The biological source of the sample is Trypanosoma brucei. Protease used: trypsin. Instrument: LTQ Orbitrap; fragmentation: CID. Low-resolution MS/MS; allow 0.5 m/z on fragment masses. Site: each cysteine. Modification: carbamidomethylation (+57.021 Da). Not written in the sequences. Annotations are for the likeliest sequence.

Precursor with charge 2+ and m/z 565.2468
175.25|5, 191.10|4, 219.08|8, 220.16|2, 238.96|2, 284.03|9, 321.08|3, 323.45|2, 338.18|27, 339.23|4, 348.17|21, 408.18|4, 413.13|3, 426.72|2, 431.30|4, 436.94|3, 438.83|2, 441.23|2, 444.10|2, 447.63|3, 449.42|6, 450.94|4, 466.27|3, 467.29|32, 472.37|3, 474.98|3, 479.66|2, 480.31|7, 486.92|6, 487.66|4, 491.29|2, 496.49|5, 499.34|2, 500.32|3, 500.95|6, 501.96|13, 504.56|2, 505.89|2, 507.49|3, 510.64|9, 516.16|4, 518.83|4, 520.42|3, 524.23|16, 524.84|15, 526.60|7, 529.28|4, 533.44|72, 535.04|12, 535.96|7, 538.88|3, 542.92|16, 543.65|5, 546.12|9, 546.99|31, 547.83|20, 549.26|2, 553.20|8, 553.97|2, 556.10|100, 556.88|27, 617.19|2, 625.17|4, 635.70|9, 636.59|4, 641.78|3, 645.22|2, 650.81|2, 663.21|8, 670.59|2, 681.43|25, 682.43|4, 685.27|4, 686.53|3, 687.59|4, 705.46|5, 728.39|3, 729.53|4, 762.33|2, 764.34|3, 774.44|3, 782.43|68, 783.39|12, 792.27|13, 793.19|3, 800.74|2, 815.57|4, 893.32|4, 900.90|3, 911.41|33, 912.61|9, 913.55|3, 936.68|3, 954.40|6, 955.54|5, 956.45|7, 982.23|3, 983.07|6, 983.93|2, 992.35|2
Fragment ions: 175.25 y_1, 338.18 y_2, 467.29 y_3, 681.43 y_5, 782.43 y_6, 911.41 y_7, 219.08 b_2, 348.17 b_3, 663.21 b_6, 792.27 b_7, 549.26 y_4-NH3, 546.12 b_5-H2O, 191.10 a_2, 556.10 precursor-H2O++, 682.43 y_5 isotope, 783.39 y_6 isotope, 793.19 b_7 isotope, 912.61 y_7 isotope
Top candidate: M(ox)AETDVEYR
Confidence in the match: firm
Lower-ranked matches: none in contention
Mods: oxidation on M1; Precursor error: +2.9 ppm; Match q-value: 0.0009; Protein's organism: Trypanosoma brucei; Precursor neutral mass: 1128.479 Da; Order not shown by the fragments: M1-A2, D5-V6